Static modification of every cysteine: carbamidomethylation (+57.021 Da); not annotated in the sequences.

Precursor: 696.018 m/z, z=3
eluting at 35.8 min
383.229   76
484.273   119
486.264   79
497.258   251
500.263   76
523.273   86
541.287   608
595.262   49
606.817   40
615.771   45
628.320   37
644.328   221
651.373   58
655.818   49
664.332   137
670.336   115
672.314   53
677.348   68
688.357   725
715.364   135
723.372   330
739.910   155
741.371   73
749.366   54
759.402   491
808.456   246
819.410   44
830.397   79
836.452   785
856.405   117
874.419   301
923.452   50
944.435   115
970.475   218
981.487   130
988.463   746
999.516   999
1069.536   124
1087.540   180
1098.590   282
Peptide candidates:
  KLASLADLYVNDAFGTAHR + an aluminium ion in place of three protons (+23.958 Da) (site open) - 0.40
What each peak is:
383.229: b4-NH3
484.273: y4
500.263: b9²⁺
523.273: y5-H2O
541.287: y5
606.817: b11²⁺
655.818: b12-NH3²⁺
664.332: b12²⁺
688.357: y6
723.372: b7
759.402: y7
808.456: a8
836.452: b8
856.405: y8-H2O
874.419: y8
970.475: y18-H2O²⁺
988.463: y9
999.516: b9
1069.536: y10-H2O
1087.540: y10
1098.590: b10

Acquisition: The sample originates from Arabidopsis thaliana. Experimental condition: strain: Col-0; time: 2.5 weeks growth; medium: soil, 16 hour photoperiod. Proteins were proteolysed with trypsin. Analysis was carried out on Q Exactive.